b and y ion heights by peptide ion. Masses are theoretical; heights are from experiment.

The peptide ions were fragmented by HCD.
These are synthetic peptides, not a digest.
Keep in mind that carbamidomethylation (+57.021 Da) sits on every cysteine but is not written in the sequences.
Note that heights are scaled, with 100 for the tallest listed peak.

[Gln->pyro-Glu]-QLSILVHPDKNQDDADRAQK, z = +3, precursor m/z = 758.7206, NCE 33
147.1128 <15> "y1"
225.1234 <6> "b2"
251.6584 <2> "y4^2"
312.1554 <13> "b3"
344.6905 <2> "y6^2"
346.2085 <3> "y3"
425.2395 <79> "b4"
459.7174 <2> "y8^2"
502.3096 <19> "y4"
538.3235 <49> "b5"
580.7682 <7> "y10^2"
614.8379 <4> "b11^2"
617.3365 <9> "y5"
637.3920 <8> "b6"
644.8157 <18> "y11^2"
688.3737 <29> "y6"
702.3291 <12> "y12^2"
736.3806 <2> "b13^2"
750.8555 <100> "y13^2"
774.4509 <14> "b7"
803.4006 <32> "y7"
819.3849 <54> "y14^2"
868.9192 <16> "y15^2"
918.4276 <27> "y8"
925.4612 <26> "y16^2"
982.0032 <2> "y17^2"
986.5306 <4> "b9"
1046.4861 <14> "y9"
1114.6255 <3> "b10"
1160.5291 <15> "y10"
1288.6240 <10> "y11"
1403.6510 <8> "y12"
1500.7037 <20> "y13"

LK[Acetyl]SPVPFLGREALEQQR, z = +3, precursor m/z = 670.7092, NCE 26
284.1969 <27> "b2"
371.2289 <13> "b3"
722.3888 <13> "y12^2"
771.9230 <1> "y13^2"
820.4493 <49> "y14^2"
863.9654 <100> "y15^2"
949.0181 <4> "y16^2"

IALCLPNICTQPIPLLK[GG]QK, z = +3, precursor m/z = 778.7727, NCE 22
147.1128 <1> "y1"
185.1284 <17> "b2"
275.1714 <2> "y2"
298.2125 <8> "b3"
420.7687 <21> "y6^2"
458.2432 <23> "b4"
517.3093 <4> "y3"
525.8372 <21> "y8^2"
571.3272 <33> "b5"
589.8664 <3> "y9^2"
630.3933 <3> "y4"
640.3903 <2> "y10^2"
668.3800 <1> "b6"
720.4056 <7> "y11^2"
776.9476 <1> "y12^2"
782.4229 <7> "b7"
833.9691 <1> "y13^2"
840.5302 <100> "y6"
882.4955 <81> "y14^2"
895.5070 <16> "b8"
939.0375 <25> "y15^2"
953.6143 <3> "y7"
1019.0528 <25> "y16^2"
1030.5734 <1> "b17^2"
1050.6670 <59> "y8"
1055.5376 <6> "b9"
1075.5948 <14> "y17^2"
1111.1134 <5> "y18^2"
1156.5853 <3> "b10"
1178.7256 <2> "y9"
1279.7732 <3> "y10"
1284.6439 <17> "b11"
1494.7808 <2> "b13"

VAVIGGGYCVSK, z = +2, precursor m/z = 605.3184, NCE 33
147.1128 <3> "y1"
171.1128 <65> "b2"
234.1448 <7> "y2"
270.1812 <52> "b3"
333.2133 <5> "y3"
383.2653 <2> "b4"
470.7315 <3> "y9^2"
493.2439 <9> "y4"
656.3073 <2> "y5"
713.3287 <5> "y6"
770.3502 <18> "y7"
827.3716 <100> "y8"
940.4557 <50> "y9"
1039.5240 <11> "y10"
1110.5612 <4> "y11"

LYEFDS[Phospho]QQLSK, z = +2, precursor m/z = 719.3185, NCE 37
147.1128 <86> "y1"
234.1448 <64> "y2"
277.1547 <100> "b2"
347.2289 <31> "y3"
406.1973 <15> "b3"
475.2875 <20> "y4"
603.3461 <29> "y5"
770.3444 <19> "y6"

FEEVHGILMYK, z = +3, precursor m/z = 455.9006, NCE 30
147.1128 <96> "y1"
277.1183 <30> "b2"
310.1761 <71> "y2"
406.1609 <6> "b3"
431.2362 <100> "y7^2"
441.2166 <22> "y3"
480.7704 <24> "y8^2"
545.2917 <26> "y9^2"
554.3007 <28> "y4"
609.8130 <59> "y10^2"
667.3848 <6> "y5"
724.4062 <74> "y6"
861.4651 <40> "y7"
925.4778 <16> "b8"